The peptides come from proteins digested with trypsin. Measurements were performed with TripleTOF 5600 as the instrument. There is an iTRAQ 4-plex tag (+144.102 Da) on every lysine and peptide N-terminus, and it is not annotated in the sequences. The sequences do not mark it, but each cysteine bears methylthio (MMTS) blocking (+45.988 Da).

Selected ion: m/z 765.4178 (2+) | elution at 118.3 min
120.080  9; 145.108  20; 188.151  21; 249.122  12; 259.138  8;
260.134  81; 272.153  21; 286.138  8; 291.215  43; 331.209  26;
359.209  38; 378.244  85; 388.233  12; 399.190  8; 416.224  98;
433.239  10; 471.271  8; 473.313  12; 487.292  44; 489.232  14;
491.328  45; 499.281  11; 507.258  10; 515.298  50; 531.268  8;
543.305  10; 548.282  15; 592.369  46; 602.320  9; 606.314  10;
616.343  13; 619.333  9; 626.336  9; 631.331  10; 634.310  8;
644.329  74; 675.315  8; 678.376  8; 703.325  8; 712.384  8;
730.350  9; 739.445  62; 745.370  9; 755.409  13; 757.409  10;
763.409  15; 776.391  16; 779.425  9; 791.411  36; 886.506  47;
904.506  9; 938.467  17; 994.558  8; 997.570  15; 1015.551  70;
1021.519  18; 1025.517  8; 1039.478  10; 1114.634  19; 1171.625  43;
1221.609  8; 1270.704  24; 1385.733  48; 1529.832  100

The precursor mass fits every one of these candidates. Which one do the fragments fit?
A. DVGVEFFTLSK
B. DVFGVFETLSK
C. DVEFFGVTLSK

Option: A; peptide: DVGVEFFTLSK.

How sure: 99%
Fragment matches:
- y1, 291.215
- y2, 378.244
- y3, 491.328
- y4, 592.369
- y5, 739.445
- y6, 886.506
- y7, 1015.551
- y8, 1114.634
- y9, 1171.625
- y10, 1270.704
- b1, 260.134
- b2, 359.209
- b3, 416.224
- b4, 515.298
- b5, 644.329
- b6, 791.411
- b7, 938.467
- y3-18, 473.313
- y7-18(2+), 499.281
- b5-18, 626.336
- b8-18, 1021.519
- b10-18, 1221.609
- a2, 331.209
- a3, 388.233
- a4, 487.292
- a6, 763.409
- precursor, 1529.832
- internal-FT, 249.122
- internal-GVE, 286.138
- imm. F, 120.080
- whole tag, 145.108